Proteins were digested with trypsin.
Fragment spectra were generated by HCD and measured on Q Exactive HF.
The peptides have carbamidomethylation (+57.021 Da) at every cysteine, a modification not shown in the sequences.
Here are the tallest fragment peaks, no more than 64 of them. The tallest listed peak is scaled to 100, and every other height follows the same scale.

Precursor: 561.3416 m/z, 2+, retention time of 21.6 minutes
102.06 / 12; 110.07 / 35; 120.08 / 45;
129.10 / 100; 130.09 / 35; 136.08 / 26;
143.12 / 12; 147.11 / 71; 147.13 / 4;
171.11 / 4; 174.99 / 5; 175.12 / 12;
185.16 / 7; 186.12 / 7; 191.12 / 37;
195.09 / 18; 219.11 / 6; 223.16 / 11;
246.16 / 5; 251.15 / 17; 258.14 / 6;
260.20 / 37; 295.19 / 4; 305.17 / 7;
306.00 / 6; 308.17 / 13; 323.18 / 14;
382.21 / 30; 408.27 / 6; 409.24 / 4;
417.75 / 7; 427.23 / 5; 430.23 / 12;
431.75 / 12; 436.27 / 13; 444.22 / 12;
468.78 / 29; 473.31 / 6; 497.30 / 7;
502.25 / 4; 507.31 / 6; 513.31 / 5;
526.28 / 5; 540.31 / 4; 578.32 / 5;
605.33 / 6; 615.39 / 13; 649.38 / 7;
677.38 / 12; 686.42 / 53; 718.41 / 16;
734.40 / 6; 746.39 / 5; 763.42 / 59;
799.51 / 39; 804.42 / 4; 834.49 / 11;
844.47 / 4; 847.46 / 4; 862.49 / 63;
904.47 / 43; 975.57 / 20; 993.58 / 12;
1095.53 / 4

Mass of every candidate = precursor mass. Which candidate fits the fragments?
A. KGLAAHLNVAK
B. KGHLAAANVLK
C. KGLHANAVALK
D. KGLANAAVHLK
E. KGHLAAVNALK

Select B (KGHLAAANVLK). Compare the matched b and y ions: 6 for A, 19 for B, 13 for C, 9 for D and 15 for E.

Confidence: near certain, 99%
Identified fragments:
  110.07 immonium H
  129.10 y1-H2O
  130.09 y1-NH3
  147.11 y1
  186.12 b2
  195.09 int. GH
  223.16 int. HL-CO
  251.15 int. HL
  260.20 y2
  305.17 b3-H2O
  308.17 int. GHL
  323.18 b3
  382.21 b8++
  408.27 a4
  431.75 b9++
  436.27 b4
  468.78 y9++
  473.31 y4
  497.30 y10++
  507.31 b5
  615.39 y6
  649.38 b7
  686.42 y7
  746.39 b8-NH3
  763.42 b8
  799.51 y8
  862.49 b9
  975.57 b10
  993.58 y10